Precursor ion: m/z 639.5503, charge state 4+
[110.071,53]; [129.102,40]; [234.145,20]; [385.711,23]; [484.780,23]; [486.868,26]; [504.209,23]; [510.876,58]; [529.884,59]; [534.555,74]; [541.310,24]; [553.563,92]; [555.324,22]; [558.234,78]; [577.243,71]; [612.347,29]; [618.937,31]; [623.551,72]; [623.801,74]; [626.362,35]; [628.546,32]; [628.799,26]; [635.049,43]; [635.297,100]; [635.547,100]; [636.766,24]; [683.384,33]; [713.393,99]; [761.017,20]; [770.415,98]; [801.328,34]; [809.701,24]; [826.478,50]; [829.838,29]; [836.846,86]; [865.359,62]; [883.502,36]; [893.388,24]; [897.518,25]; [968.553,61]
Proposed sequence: KM[Oxidation]EESRDDQHEEAALSAAH[Carbamidomethyl]LSK
Confidence: 50%
Close rivals: KM[Oxidation]EESRDDQHE[Carbamidomethyl]EAALSAAHLSK [10%]; KM[Oxidation]EESRDDQHEE[Carbamidomethyl]AALSAAHLSK [10%]
The fragments leave the site open.
Fragment ions for the leading candidate:
234.145  y2
541.310  y4
612.347  y5
683.384  y6
770.415  y7
385.711  y7²⁺
883.502  y8
809.701  y21³⁺
504.209  b8²⁺
636.766  b10²⁺
510.876  b12³⁺
801.328  b13²⁺
534.555  b13³⁺
836.846  b14²⁺
558.234  b14³⁺
893.388  b15²⁺
129.102  y1-H2O
623.551  prec-CH4SO⁴⁺
635.049  prec-H2O⁴⁺
635.297  prec-NH3⁴⁺
110.071  immonium H
623.801  prec-CH4SO⁴⁺ iso1
635.547  prec-NH3⁴⁺ iso1

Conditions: This sample is of Caenorhabditis elegans origin. Sample details: treatment: BS3 cross-linking; dose: 0.5 mM BS3; extract: in-gel trypsin digest of cross-linked bands. Digest: trypsin. Instrument | Orbitrap Ascend.